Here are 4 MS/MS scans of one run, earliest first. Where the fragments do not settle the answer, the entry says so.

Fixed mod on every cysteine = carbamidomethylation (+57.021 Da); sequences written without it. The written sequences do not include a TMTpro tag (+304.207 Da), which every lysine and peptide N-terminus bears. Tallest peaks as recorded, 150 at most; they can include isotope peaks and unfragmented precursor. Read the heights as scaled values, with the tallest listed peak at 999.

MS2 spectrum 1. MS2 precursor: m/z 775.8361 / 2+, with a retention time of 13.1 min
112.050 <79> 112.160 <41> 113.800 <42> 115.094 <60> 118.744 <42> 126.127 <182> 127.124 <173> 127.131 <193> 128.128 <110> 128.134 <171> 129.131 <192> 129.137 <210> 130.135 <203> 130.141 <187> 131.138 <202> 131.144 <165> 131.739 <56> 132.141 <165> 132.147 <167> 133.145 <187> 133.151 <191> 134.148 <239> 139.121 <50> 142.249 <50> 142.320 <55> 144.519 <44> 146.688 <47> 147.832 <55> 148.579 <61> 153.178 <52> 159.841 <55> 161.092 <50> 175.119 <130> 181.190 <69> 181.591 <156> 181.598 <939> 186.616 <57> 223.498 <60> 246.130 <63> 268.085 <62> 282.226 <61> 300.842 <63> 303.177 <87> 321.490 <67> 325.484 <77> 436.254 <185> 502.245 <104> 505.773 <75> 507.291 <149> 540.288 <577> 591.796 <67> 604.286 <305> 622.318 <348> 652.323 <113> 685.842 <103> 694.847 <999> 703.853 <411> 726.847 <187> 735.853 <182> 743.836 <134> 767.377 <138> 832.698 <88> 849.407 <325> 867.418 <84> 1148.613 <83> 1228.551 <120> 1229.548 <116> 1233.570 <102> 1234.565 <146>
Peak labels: 175.119 = y1 +R, 303.177 = y2 +Q, 604.286 = y5 +PGM[+15.9949], 436.254 = b1 +M, 507.291 = b2 +A, 622.318 = b3 +D, 540.288 = y5-CH4SO, 849.407 = b6-H3PO4, 726.847 = parent-H3PO4++, 743.836 = parent-CH4SO++, 126.127 = tag reporter, 127.124 = tag reporter, 127.131 = tag reporter, 128.128 = tag reporter, 128.134 = tag reporter, 129.131 = tag reporter, 129.137 = tag reporter, 130.135 = tag reporter, 130.141 = tag reporter, 131.138 = tag reporter, 131.144 = tag reporter, 132.141 = tag reporter, 132.147 = tag reporter, 133.145 = tag reporter, 133.151 = tag reporter, 134.148 = tag reporter
Potential peptides:
* MADTGS[+79.9663]PGM[+15.9949]QR (probable, 85%)
* MADT[+79.9663]GSPGM[+15.9949]QR (outside chance, 10%)
The fragments leave the site open.
Monoisotopic mass: 1549.6591 Da | Bonds covered: 6 of 10

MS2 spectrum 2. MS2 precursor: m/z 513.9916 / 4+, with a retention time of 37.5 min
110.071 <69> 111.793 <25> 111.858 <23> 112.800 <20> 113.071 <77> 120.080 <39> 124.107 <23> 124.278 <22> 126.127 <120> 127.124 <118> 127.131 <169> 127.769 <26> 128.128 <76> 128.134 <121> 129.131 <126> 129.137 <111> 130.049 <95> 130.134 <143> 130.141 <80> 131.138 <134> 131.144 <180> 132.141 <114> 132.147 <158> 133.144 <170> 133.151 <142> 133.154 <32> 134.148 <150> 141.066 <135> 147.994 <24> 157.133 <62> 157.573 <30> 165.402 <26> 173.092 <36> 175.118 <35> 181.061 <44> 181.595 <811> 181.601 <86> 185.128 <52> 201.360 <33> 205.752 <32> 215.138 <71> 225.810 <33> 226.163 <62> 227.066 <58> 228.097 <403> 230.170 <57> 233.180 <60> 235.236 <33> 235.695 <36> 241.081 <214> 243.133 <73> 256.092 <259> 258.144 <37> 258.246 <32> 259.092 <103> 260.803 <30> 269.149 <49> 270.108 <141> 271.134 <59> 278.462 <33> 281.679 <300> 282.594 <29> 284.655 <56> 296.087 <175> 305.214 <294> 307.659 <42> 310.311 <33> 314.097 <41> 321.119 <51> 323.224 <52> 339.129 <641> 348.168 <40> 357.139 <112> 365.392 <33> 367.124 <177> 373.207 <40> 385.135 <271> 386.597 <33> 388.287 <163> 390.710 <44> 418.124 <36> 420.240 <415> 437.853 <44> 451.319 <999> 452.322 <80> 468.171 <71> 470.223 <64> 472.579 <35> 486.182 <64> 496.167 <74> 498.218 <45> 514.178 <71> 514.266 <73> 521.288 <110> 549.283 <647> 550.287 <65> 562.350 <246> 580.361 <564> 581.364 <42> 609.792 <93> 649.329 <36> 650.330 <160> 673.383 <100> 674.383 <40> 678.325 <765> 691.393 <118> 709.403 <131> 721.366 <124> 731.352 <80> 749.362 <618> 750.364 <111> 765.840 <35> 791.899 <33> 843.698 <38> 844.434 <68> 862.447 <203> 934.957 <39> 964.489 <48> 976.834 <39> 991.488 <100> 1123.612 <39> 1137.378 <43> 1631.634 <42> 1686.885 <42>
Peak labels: 451.319 = y1 +K, 226.163 = y1++, 580.361 = y2 +E, 709.403 = y3 +E, 420.240 = b1 +D, 549.283 = b2 +E, 678.325 = b3 +E, 749.362 = b4 +A, 862.447 = b5 +L, 991.488 = b6 +E, 562.350 = y2-H2O, 281.679 = y2-H2O++, 691.393 = y3-H2O, 964.489 = y6-H3PO4, 731.352 = b4-H2O, 844.434 = b5-H2O, 521.288 = a2, 650.330 = a3, 721.366 = a4, 157.133 = internal AL-CO, 185.128 = internal AL, 215.138 = internal LE-CO, 241.081 = internal EE-H2O, 243.133 = internal LE, 259.092 = internal EE, 305.214 = whole tag, 126.127 = tag reporter, 127.124 = tag reporter, 127.131 = tag reporter, 128.128 = tag reporter, 128.134 = tag reporter, 129.131 = tag reporter, 129.137 = tag reporter, 130.134 = tag reporter, 130.141 = tag reporter, 131.138 = tag reporter, 131.144 = tag reporter, 132.141 = tag reporter, 132.147 = tag reporter, 133.144 = tag reporter, 133.151 = tag reporter, 133.154 = tag reporter, 134.148 = tag reporter, 452.322 = y1 isotope, 550.287 = b2 isotope, 581.364 = y2 isotope, 750.364 = b4 isotope
Potential peptides:
* DEEALEDS[+79.9663]AEEK (secure, 99%)
Monoisotopic mass: 2051.9433 Da | Bonds covered: 9 of 11

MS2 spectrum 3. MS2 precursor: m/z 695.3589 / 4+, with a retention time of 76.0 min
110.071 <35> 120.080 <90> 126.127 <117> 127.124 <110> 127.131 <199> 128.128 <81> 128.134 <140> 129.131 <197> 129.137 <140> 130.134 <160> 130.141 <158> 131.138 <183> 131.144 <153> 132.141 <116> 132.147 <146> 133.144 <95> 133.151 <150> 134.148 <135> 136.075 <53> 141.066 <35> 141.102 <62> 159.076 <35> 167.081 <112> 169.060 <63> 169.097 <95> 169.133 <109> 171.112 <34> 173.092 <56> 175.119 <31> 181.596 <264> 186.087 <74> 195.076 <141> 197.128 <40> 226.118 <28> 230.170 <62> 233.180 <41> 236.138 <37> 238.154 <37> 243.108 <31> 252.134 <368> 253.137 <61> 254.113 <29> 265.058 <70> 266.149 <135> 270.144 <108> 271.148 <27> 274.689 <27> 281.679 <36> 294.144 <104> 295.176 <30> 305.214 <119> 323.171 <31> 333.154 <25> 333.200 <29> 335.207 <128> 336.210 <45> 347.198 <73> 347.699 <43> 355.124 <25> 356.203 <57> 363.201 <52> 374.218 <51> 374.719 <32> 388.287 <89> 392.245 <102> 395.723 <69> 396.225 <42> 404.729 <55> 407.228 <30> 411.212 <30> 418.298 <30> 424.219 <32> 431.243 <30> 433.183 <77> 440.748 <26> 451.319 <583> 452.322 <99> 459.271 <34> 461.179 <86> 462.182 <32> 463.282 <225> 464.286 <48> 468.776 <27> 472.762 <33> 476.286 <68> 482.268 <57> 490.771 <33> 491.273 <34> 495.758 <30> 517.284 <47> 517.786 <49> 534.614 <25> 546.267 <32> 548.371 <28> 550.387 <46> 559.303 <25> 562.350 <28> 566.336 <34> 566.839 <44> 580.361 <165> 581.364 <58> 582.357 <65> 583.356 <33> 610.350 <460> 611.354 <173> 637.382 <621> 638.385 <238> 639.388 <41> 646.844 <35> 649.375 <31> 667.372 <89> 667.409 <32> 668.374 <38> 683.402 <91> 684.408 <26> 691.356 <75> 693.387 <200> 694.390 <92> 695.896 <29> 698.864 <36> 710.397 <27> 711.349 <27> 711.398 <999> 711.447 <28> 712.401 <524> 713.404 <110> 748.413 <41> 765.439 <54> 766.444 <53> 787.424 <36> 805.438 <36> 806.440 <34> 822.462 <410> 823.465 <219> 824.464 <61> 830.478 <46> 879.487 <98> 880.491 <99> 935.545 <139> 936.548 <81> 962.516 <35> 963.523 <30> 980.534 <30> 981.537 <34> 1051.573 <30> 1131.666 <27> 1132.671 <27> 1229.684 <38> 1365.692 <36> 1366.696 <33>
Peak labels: 451.319 = y1 +K, 580.361 = y2 +E, 637.382 = y3 +G, 765.439 = y4 +Q, 822.462 = y5 +G, 935.545 = y6 +L, 1131.666 = y8 +PV, 566.336 = y8++, 392.245 = b1 +S, 463.282 = b2 +A, 610.350 = b3 +F, 711.398 = b4 +T, 879.487 = b6 +PA, 980.534 = b7 +T, 1051.573 = b8 +A, 562.350 = y2-H2O, 281.679 = y2-H2O++, 748.413 = y4-NH3, 374.218 = y4-H2O++, 805.438 = y5-NH3, 459.271 = y6-H2O++, 649.375 = y10-H3PO4++, 693.387 = b4-H2O, 962.516 = b7-H2O, 1365.692 = b12-H2O, 582.357 = a3, 683.402 = a4, 141.066 = internal TG-H2O, 141.102 = internal PA-CO, 159.076 = internal TG, 169.097 = internal PA, 169.133 = internal PV-CO, 171.112 = internal LG, 173.092 = internal AT, 186.087 = internal GQ, 197.128 = internal PV, 243.108 = internal GQG, 252.134 = internal TPA-H2O, 265.058 = internal PS[+79.9663], 270.144 = internal TPA, 461.179 = internal PS[+79.9663]PV, 120.080 = immonium F, 305.214 = whole tag, 126.127 = tag reporter, 127.124 = tag reporter, 127.131 = tag reporter, 128.128 = tag reporter, 128.134 = tag reporter, 129.131 = tag reporter, 129.137 = tag reporter, 130.134 = tag reporter, 130.141 = tag reporter, 131.138 = tag reporter, 131.144 = tag reporter, 132.141 = tag reporter, 132.147 = tag reporter, 133.144 = tag reporter, 133.151 = tag reporter, 134.148 = tag reporter, 253.137 = internal TPA-H2O isotope, 271.148 = internal TPA isotope, 374.719 = y4-H2O++ isotope, 452.322 = y1 isotope, 462.182 = internal PS[+79.9663]PV isotope, 464.286 = b2 isotope, 566.839 = y8++ isotope, 581.364 = y2 isotope, 583.356 = a3 isotope, 611.354 = b3 isotope, 638.385 = y3 isotope, 639.388 = y3 2nd isotope, 684.408 = a4 isotope, 694.390 = b4-H2O isotope, 712.401 = b4 isotope, 713.404 = b4 2nd isotope, 766.444 = y4 isotope, 806.440 = y5-NH3 isotope, 823.465 = y5 isotope, 824.464 = y5 2nd isotope, 880.491 = b6 isotope, 936.548 = y6 isotope, 963.523 = b7-H2O isotope, 981.537 = b7 isotope, 1132.671 = y8 isotope, 1366.696 = b12-H2O isotope
Potential peptides:
* SAFTPATATGSSPS[+79.9663]PVLGQGEK (favoured, 70%)
* SAFTPATATGSS[+79.9663]PSPVLGQGEK (outside chance, 20%)
* SAFTPATATGS[+79.9663]SPSPVLGQGEK (outside chance, 5%)
The fragments leave the site open.

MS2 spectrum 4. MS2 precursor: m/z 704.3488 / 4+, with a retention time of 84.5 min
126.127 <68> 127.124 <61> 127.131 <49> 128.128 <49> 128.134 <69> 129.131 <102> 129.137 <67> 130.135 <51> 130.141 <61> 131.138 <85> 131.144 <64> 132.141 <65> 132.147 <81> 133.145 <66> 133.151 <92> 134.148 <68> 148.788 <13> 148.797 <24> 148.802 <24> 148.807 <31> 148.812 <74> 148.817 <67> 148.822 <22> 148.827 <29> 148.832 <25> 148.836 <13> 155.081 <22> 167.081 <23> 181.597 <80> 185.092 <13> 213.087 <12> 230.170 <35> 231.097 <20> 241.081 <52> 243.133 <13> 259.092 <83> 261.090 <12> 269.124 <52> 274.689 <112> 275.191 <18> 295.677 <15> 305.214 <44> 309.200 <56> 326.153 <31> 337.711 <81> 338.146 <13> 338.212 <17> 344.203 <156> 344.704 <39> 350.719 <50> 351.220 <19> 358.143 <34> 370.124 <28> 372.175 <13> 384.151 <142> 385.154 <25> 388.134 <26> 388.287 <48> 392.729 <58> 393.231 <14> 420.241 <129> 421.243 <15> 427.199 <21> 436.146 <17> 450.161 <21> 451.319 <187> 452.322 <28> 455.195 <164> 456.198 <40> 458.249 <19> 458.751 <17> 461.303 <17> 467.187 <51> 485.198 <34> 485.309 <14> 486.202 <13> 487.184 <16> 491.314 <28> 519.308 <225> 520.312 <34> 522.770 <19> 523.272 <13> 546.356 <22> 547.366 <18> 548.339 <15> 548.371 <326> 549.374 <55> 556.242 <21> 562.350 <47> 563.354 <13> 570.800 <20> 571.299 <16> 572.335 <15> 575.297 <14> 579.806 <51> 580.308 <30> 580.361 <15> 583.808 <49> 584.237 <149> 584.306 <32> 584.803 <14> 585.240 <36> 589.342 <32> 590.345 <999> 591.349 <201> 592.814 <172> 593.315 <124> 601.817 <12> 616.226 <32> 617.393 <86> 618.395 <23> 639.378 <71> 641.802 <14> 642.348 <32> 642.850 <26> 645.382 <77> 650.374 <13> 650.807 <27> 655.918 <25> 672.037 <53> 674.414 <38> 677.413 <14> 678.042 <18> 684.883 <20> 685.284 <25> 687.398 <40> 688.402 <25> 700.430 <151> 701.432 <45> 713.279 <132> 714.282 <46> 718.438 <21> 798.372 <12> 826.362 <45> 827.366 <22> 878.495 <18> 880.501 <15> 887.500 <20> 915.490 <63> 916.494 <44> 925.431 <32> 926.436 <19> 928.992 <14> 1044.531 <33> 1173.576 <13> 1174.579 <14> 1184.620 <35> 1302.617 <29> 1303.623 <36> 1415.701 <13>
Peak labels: 451.319 = y1 +K, 548.371 = y2 +P, 274.689 = y2++, 650.807 = y9++, 420.241 = b1 +D, 519.308 = b2 +V, 590.345 = b3 +A, 687.398 = b4 +P, 915.490 = b6 +PM, 1044.531 = b7 +E, 1173.576 = b8 +E, 1302.617 = b9 +E, 1415.701 = b10 +I, 617.393 = y3-H3PO4, 309.200 = y3-H3PO4++, 718.438 = y4-H3PO4, 601.817 = y9-H3PO4++, 641.802 = y9-H2O++, 572.335 = b3-H2O, 491.314 = a2, 562.350 = a3, 887.500 = a6, 155.081 = internal PG, 231.097 = internal EE-CO, 241.081 = internal EE-H2O, 243.133 = internal EI, 259.092 = internal EE, 261.090 = internal ME, 269.124 = internal PGN, 326.153 = internal PPM, 358.143 = internal PME, 370.124 = internal EEE-H2O, 372.175 = internal EEI, 384.151 = internal PGND, 388.134 = internal EEE, 455.195 = internal PPME, 485.198 = internal PGNDT, 487.184 = internal PMEE, 584.237 = internal PPMEE, 616.226 = internal PMEEE, 713.279 = internal PPMEEE, 305.214 = whole tag, 126.127 = tag reporter, 127.124 = tag reporter, 127.131 = tag reporter, 128.128 = tag reporter, 128.134 = tag reporter, 129.131 = tag reporter, 129.137 = tag reporter, 130.135 = tag reporter, 130.141 = tag reporter, 131.138 = tag reporter, 131.144 = tag reporter, 132.141 = tag reporter, 132.147 = tag reporter, 133.145 = tag reporter, 133.151 = tag reporter, 134.148 = tag reporter, 275.191 = y2++ isotope, 385.154 = internal PGND isotope, 421.243 = b1 isotope, 452.322 = y1 isotope, 456.198 = internal PPME isotope, 486.202 = internal PGNDT isotope, 520.312 = b2 isotope, 549.374 = y2 isotope, 563.354 = a3 isotope, 585.240 = internal PPMEE isotope, 591.349 = b3 isotope, 618.395 = y3-H3PO4 isotope, 688.402 = b4 isotope, 714.282 = internal PPMEEE isotope, 916.494 = b6 isotope, 1174.579 = b8 isotope, 1303.623 = b9 isotope
Potential peptides:
* DVAPPMEEEIVPGNDTTS[+79.9663]PK (secure, 99%)
Monoisotopic mass: 2813.3691 Da | Bonds covered: 12 of 19

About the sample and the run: Sample species: Mus musculus. Experimental condition: strain: Collaborative Cross strains (mixed in multiplex); material: heart; treatment: fasted 6 hours; extract: Fe-NTA phosphopeptide enrichment; multiplexed samples: male and female mice of 58 Collaborative Cross strains plus pooled reference. The proteins had been digested by trypsin. Peptide fragmentation: HCD.